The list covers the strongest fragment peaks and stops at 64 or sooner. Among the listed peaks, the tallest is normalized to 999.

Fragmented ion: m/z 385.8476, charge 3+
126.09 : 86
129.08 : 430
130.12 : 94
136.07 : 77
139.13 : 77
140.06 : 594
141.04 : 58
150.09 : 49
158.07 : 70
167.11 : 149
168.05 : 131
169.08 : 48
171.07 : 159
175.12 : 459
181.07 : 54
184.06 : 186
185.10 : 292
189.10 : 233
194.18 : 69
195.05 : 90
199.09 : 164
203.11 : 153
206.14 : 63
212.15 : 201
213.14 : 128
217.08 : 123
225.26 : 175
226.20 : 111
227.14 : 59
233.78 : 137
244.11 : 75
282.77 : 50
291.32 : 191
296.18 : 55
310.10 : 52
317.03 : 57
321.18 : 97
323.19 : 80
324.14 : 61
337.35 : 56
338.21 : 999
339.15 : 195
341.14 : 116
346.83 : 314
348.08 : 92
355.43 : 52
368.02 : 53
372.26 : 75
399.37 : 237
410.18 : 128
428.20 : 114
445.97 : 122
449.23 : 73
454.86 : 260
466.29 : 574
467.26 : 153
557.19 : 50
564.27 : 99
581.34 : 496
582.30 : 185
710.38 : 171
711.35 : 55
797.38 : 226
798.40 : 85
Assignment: S[Phospho]K[Acetyl]QDEVTVK
Reliability: possible
Lower-ranked matches: [Acetyl]-S[Phospho]KQDEVTVK - unlikely
The fragments leave the site open.
Neutral mass: 1154.521 Da
Explained peaks under the best match: a1 140.06, b3++ 233.78, b4++ 291.32, b2-NH3 321.18, b2 338.21, b5-H2O++ 346.83, b3-NH3 449.23, b3 466.29, b3 iso1 467.26, b4 581.34, b4 iso1 582.30, b5 710.38

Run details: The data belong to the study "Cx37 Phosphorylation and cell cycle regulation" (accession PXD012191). The sample analysed here came from Mus musculus. The sample: strain: iRin37-WT (rat insulinoma cell line); material: cells, immunoprecipitated Cx37 gel band; genotype: doxycycline-inducible wild type Cx37; time: 24 h doxycycline induction; extract: Cx37 immunoprecipitation, in-gel trypsin digest. The peptides were measured on Orbitrap Fusion Lumos. Low-resolution MS/MS; allow 0.5 m/z on fragment masses.